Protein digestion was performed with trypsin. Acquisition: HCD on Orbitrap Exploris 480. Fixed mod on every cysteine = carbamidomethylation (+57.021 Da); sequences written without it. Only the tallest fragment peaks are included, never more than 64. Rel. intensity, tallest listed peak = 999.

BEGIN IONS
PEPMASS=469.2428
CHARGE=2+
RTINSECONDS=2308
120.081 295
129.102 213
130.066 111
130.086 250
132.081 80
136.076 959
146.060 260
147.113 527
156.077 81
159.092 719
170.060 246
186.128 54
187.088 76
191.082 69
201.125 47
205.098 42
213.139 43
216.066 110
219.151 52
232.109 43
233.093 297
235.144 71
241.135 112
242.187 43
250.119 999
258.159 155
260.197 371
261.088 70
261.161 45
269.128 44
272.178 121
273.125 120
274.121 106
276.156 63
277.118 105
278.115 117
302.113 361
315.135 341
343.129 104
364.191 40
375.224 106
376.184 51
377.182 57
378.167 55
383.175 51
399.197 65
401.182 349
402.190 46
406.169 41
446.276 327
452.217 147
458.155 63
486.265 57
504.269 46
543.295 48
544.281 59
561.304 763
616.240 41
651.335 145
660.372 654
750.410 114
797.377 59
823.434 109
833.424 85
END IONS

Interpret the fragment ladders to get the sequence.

The precursor, m/z 469.2428 with charge state 2+, has neutral mass 936.471 Da.

y series, read from the C-terminus, starting from water plus a proton (19.018):
y1 147.113: +128.095 = K
y2 260.197: +113.084 = L/I
y3 446.276: +186.079 = W
y4 561.304: +115.028 = D
y5 660.372: +99.068 = V
y6 823.434: +163.062 = Y
Last y ion to MH+: 114.04 = N

b series read N-terminus first; origin at a proton (1.007):
b2 278.115: +277.108 = a gap consistent with N + Y
b3 377.182: +99.067 = V

Peptide: NYVDWIK | calculated mass: 936.471 Da. These steps cannot tell L from I.

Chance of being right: 99%
Fragment annotation: y1+ 147.113, y2+ 260.197, y3+ 446.276, y4+ 561.304, y5+ 660.372, y6+ 823.434, b2+ 278.115, b3+ 377.182, y1-H2O+ 129.102, y1-NH3+ 130.086, y2-H2O+ 242.187, y4-H2O+ 543.295, y4-NH3+ 544.281, b2-NH3+ 261.088, a2+ 250.119, internal DW-CO 274.121, internal DW 302.113, internal YVD 378.167, internal VDW 401.182, imm. Y 136.076, imm. W 159.092